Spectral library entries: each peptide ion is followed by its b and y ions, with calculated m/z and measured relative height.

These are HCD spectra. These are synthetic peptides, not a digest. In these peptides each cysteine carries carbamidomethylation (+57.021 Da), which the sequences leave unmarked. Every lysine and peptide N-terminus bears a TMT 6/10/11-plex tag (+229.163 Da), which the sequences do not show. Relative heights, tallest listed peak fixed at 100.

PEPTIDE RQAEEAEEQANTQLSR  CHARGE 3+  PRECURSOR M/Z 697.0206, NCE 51
175.119,86 y1|193.639,20 b1 2+|257.669,19 b2 2+
262.151,39 y2|293.187,14 b3 2+|357.708,70 b4 2+
375.235,26 y3|386.271,46 b1|422.230,100 b5 2+
457.748,30 b6 2+|503.294,17 y4|514.330,7 b2
522.270,44 b7 2+|585.367,9 b3|586.791,25 b8 2+
604.341,17 y5|650.820,12 b9 2+|688.326,3 y12 2+
714.410,31 b4|718.384,14 y6|743.360,1 b11 2+
789.421,15 y7|843.452,37 b5|914.489,10 b6
917.480,5 y8|1043.532,11 b7|1046.522,2 y9
1172.574,6 b8

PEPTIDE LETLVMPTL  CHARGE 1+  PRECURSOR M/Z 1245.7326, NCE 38
233.150,3 y2|330.202,7 y3|343.254,19 b1
461.243,2 y4|472.297,42 b2|573.345,83 b3
686.429,100 b4|785.497,58 b5|916.538,10 b6

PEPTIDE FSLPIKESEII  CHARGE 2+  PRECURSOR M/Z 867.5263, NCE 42
132.102,1 y1|245.186,2 y2|377.239,53 b1
464.271,100 b2|572.878,7 b6 2+|577.355,58 b3
579.353,2 y8 2+|637.400,12 b7 2+|674.407,8 b4
680.916,10 b8 2+|745.437,15 b9 2+|787.492,11 b5
801.979,2 b10 2+|947.561,10 y6|1157.698,14 y8
1357.814,2 y10

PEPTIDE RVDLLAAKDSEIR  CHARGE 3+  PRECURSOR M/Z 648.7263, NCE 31
175.119,33 y1|288.203,100 y2|300.687,12 b3 2+
357.229,2 b4 2+|386.271,9 b1|413.771,2 b5 2+
417.246,1 y3|449.290,1 b6 2+|488.785,2 y6 2+
504.278,46 y4|524.303,3 y7 2+|559.822,3 y8 2+
600.367,27 b3|619.305,2 y5|663.437,6 b8 2+
672.906,44 y10 2+|713.451,2 b4|720.951,68 b9 2+
730.420,4 y11 2+|764.467,4 b10 2+|779.954,11 y12 2+
826.535,1 b5|828.988,74 b11 2+|885.530,15 b12 2+
976.562,1 y6

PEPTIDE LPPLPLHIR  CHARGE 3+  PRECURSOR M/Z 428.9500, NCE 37
175.119,8 y1|213.135,3 y3 2+|288.203,4 y2
318.203,3 y5 2+|343.254,100 b1|425.262,13 y3
440.307,9 b2|538.346,10 y4|635.399,37 y5
650.444,6 b4|748.483,1 y6

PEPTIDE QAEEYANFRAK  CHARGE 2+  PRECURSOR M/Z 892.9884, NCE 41
358.229,100 b1|376.276,58 y1|429.266,41 b2
447.313,36 y2|558.308,46 b3|603.414,14 y3
687.351,59 b4|714.378,28 y10 2+|750.482,10 y4
850.414,30 b5|921.452,28 b6|1035.495,28 b7
1098.626,31 y7|1227.668,32 y8|1356.711,16 y9
1427.748,42 y10

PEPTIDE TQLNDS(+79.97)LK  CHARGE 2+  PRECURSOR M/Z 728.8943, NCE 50
331.218,87 b1|376.276,74 y1|459.276,100 b2
489.360,25 y2|572.361,22 b3|686.403,15 b4
801.430,26 b5

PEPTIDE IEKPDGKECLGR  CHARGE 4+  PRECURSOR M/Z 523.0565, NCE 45
175.119,100 y1|232.140,18 y2|343.254,49 b1
345.224,11 y3|415.281,39 b3 2+|463.807,1 b4 2+
472.297,52 b2|485.976,15 b7 3+|496.281,2 y6 2+
505.255,36 y4|521.321,58 b5 2+|524.792,90 y7 2+
528.990,17 b8 3+|539.976,5 y10 3+|549.832,5 b6 2+
582.334,12 b9 3+|582.991,7 y11 3+|630.832,24 y9 2+
634.298,13 y5|639.036,11 b11 3+|873.982,3 y11 2+
1041.635,3 b5|1048.577,16 y7|1163.604,4 y8
1260.657,20 y9

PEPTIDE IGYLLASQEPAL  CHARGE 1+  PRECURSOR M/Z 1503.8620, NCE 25
300.192,3 y3|343.254,3 b1|563.339,6 b3
676.423,14 b4|789.507,24 b5|860.544,31 b6
947.576,15 b7|1075.635,21 b8|1161.615,3 y11
1204.677,100 b9|1301.730,3 b10|1372.767,8 b11